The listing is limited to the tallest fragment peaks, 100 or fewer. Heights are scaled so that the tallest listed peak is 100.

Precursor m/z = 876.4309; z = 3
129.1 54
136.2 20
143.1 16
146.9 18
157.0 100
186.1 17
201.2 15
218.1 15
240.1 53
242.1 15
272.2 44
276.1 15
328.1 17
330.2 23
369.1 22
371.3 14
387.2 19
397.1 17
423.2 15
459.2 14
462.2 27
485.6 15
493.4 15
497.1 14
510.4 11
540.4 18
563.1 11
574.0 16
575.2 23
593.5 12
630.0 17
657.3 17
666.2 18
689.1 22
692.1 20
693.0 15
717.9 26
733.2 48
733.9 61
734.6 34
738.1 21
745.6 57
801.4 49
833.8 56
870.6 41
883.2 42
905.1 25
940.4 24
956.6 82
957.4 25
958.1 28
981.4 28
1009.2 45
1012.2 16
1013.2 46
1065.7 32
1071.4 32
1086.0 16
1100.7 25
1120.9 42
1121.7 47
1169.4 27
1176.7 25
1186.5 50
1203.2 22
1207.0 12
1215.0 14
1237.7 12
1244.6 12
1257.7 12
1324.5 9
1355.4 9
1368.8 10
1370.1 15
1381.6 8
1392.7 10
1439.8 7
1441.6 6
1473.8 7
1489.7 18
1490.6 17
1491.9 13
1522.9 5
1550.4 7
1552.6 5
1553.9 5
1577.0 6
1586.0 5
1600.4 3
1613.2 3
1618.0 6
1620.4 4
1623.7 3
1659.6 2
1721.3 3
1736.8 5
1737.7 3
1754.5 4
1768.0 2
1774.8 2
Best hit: EKESEIFFQPSQGYRPPPFSEK
Estimated confidence: very high
Molecular formula: C121H175N29O37; Theoretical neutral mass: 2626.2704 Da; Explained intensity: 35%; Organism: Mus musculus
Interpreted peaks:
129.1: y1-H2O
136.2: imm Y
146.9: y1
240.1: b2-H2O
276.1: y2
369.1: b3-H2O
387.2: b3
510.4: y4
575.2: a5
745.6: y13++
801.4: y7
833.8: y21+++
870.6: precursor-H2O+++
883.2: y15++
905.1: b15-H2O++
956.6: y16++
1013.2: y17++
1120.9: y19++ or y9
1176.7: b20++ or y20-H2O++
1392.7: y12
1489.7: y13
1490.6: y13 13C
1618.0: y14

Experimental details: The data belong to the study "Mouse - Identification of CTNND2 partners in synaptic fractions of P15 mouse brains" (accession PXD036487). The sample material stems from Mus musculus. Sample conditions: strain: Swiss; material: brain synaptic membrane fraction; time: postnatal day 15. Enzyme used for proteolysis: trypsin. Setup: Orbitrap Fusion, HCD. Expect fragment mass errors of up to 0.5 m/z.